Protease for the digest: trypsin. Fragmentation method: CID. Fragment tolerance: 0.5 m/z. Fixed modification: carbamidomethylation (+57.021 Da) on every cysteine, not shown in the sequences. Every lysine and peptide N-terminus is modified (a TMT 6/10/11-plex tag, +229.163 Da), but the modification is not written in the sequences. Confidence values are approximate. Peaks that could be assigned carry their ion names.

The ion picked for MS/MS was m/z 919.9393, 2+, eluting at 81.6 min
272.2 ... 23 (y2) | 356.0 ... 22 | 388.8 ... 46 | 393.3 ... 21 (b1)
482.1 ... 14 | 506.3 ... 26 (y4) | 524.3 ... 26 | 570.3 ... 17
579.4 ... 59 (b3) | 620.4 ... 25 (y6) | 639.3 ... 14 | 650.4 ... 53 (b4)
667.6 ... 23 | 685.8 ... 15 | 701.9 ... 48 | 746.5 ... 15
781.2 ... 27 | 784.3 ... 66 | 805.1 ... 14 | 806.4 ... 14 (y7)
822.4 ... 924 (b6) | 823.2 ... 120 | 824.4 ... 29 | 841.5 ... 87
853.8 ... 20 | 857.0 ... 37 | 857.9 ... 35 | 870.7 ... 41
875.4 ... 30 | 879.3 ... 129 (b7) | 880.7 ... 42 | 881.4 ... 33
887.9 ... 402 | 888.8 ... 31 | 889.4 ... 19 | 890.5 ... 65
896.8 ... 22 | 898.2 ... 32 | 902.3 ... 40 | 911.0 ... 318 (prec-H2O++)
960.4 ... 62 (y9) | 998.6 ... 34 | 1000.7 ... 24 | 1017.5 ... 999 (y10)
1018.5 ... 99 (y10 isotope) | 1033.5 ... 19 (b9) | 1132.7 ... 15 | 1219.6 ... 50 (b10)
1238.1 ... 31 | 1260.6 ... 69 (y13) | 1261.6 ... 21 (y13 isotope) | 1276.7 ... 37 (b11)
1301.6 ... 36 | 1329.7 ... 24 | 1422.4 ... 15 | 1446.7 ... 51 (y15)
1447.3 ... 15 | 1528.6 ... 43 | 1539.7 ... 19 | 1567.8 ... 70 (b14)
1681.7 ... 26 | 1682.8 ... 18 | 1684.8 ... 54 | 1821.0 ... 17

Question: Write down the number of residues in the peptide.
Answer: It has 16 residues.

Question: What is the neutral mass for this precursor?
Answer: M = (m/z − 1.00728) × 2 = 1837.864 Da.

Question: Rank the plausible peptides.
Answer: YGEAGDGPGWGGPHPR
Probability correct: 99%
Not ruled out: none